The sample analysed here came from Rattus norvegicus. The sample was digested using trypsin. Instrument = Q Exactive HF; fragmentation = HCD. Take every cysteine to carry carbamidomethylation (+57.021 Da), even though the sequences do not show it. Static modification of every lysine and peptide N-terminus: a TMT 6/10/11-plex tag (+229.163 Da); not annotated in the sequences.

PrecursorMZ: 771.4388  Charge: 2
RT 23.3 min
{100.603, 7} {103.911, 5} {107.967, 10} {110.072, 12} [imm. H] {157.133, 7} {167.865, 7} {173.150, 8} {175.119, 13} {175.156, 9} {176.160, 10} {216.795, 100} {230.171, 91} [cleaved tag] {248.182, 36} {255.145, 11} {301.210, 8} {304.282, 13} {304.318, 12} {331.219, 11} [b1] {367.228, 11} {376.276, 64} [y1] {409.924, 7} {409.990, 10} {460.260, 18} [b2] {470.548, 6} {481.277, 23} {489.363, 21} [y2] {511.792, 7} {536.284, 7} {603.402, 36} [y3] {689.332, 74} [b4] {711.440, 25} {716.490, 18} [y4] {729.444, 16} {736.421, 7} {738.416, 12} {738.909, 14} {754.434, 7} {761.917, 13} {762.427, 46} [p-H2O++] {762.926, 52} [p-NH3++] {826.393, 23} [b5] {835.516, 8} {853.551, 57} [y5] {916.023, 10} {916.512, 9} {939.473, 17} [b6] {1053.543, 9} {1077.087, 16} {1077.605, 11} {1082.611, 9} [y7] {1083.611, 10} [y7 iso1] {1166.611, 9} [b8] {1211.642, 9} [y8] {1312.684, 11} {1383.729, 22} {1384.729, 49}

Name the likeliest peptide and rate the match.
TENDHINLK
Assignment confidence: very strong, 99%

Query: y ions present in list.
y1, y2, y3, y4, y5, y7 and y8.

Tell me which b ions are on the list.
b1, b2, b4, b5, b6 and b8.

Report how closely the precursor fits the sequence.
theoretical_mz=771.4380; error=+1.0 ppm.

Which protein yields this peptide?
Small ubiquitin-related modifier 3 (Sumo3, Q5XIF4), residues 12 to 20 (shared; other genes: 1).